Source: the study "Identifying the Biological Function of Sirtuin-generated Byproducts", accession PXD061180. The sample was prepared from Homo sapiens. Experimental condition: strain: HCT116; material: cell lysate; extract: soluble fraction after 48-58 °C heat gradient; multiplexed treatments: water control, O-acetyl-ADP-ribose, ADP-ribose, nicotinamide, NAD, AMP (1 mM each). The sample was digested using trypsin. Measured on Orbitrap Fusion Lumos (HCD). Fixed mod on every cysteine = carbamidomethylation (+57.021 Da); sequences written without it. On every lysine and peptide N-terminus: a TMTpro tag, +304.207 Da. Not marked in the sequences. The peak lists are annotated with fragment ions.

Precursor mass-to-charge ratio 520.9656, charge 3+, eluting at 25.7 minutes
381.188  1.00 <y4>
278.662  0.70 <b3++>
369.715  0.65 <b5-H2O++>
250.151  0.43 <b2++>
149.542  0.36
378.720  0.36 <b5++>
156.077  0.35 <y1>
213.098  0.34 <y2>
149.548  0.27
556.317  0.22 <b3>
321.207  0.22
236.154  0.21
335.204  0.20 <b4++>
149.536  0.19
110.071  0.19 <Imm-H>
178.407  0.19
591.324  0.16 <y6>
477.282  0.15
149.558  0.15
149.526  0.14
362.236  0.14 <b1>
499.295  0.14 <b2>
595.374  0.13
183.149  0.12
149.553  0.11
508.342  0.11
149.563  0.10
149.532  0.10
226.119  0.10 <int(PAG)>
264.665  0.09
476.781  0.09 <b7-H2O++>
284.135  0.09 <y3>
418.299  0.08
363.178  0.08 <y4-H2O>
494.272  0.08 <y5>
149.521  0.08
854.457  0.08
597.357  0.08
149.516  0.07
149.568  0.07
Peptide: GHGLSITPLPAGH, 0.99
Mods: only the fixed ones; Error: +0.3 ppm; Intensity explained: 63%; Bonds covered: 11 of 12; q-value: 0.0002; Source protein: Cleavage and polyadenylation specificity factor subunit 2 (CPSF2, Q9P2I0); Location: 141-153; Precursor neutral mass: 1559.875 Da; Stretches of unproven order: I6-T7